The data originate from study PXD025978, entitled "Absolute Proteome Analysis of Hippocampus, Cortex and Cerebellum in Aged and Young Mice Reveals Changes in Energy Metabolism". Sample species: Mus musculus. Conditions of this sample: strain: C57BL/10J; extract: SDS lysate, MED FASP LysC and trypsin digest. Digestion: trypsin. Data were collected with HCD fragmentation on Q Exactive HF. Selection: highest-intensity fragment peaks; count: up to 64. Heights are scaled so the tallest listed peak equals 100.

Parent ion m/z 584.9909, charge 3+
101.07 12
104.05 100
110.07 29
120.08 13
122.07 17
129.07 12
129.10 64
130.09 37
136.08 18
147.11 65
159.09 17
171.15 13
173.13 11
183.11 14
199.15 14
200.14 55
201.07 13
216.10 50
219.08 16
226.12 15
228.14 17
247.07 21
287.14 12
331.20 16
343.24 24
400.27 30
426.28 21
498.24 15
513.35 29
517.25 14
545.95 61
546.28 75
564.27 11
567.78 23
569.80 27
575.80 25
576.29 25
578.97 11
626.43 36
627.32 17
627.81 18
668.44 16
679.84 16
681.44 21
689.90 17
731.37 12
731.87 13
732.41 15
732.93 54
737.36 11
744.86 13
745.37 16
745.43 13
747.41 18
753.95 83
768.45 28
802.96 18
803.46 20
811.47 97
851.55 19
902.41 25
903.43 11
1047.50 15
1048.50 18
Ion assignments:
- 147.11: y1 +K
- 400.27: y3 +PR
- 513.35: y4 +L
- 626.43: y5 +L
- 851.55: y7 +PQ
- 426.28: y7++
- 753.95: y13++
- 811.47: y14++ +D
- 247.07: b2 +MD
- 902.41: b8
- 564.27: b10++ +PQ
- 129.10: y1-H2O
- 130.09: y1-NH3
- 745.43: y13-NH3++
- 219.08: a2
- 101.07: imm(Q)
- 104.05: imm(M)
Sequence: MDGNLRQSPQLLPRK (almost certain)
Formula: C74H129N25O22S
Theoretical neutral mass: 1751.9465 Da
Mass error: +2.5 ppm
Explained intensity: 40%
Backbone bonds with an ion: 7 of 14
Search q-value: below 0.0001
From protein: Metaxin (Mtx3, D3YTP3)
Location: 277-291
Neutral mass: 1751.951 Da